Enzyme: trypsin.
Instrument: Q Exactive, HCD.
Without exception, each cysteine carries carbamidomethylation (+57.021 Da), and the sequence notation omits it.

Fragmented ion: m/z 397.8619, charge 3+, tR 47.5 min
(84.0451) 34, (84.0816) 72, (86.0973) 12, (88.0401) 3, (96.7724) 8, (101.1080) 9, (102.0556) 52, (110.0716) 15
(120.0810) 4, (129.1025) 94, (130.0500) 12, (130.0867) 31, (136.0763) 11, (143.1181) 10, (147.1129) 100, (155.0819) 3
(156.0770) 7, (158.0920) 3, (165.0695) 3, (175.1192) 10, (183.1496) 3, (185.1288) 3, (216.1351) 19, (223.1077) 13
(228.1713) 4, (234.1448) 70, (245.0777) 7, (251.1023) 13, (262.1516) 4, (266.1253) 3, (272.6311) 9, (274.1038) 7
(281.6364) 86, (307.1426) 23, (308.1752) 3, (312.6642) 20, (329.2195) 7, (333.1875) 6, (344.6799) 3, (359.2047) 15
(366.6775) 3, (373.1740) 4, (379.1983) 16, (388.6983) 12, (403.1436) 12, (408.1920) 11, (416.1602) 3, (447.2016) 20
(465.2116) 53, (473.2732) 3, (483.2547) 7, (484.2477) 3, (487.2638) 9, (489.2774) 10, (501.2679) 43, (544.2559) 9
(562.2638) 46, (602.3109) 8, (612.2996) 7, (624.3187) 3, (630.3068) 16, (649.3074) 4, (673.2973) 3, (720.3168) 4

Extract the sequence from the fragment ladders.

The precursor at m/z 397.8619, charge 3+, has a neutral mass of 1190.564 Da.

With water plus a proton (19.018) as the starting point, the y ladder from the C-terminus reads:
y1 147.1129: +128.0951 = K
y2 307.1426: +160.0297 = C(+57.02)
y3 408.1920: +101.0494 = T
y4 465.2116: +57.0196 = G
y5 562.2638: +97.0522 = P
Spacing between the final y ion and MH+: 629.31 = a gap, left open

b ladder from the N-terminus, baseline proton = 1.007:
b2 228.1713: +227.1640 = a gap, perhaps K + V
b3 329.2195: +101.0482 = T
b5 501.2679: +172.0484 = a gap, perhaps D + G
b6 630.3068: +129.0389 = E

That gives <gap 227.1640>T<gap 172.0484>EPGTCK; these steps do not settle the rest.

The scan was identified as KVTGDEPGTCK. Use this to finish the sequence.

The gap of 227.1640 is KV, calculated 227.163.
The gap of 172.0484 is GD, calculated 172.048.
Its calculated mass is 1190.560 Da, and the precursor gives 1190.564.

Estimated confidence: confident
Peak identities: y1 = 147.1129 | y1-H2O = 129.1025 | y5(2+) = 281.6364 | imm(K-NH3) = 84.0816 | y4 = 465.2116 | imm(E) = 102.0556 | y5 = 562.2638 | b5 = 501.2679 | imm(E-H2O) = 84.0451 | y1-NH3 = 130.0867 | y2 = 307.1426 | y4-H2O = 447.2016 | b6 = 630.3068 | internal TGDE = 403.1436 | y3 = 408.1920 | y5-H2O = 544.2559 | y5-H2O(2+) = 272.6311 | a1 = 101.1080 | a6 = 602.3109 | b5-H2O = 483.2547 | b3 = 329.2195 | b6-H2O = 612.2996 | internal TGD = 274.1038 | internal DE = 245.0777 | b2 = 228.1713 | internal VTGD = 373.1740 | imm(D) = 88.0401 | a5 = 473.2732 | b5-NH3 = 484.2477 | y6-H2O = 673.2973 | internal PGTC = 416.1602 | internal PG = 155.0819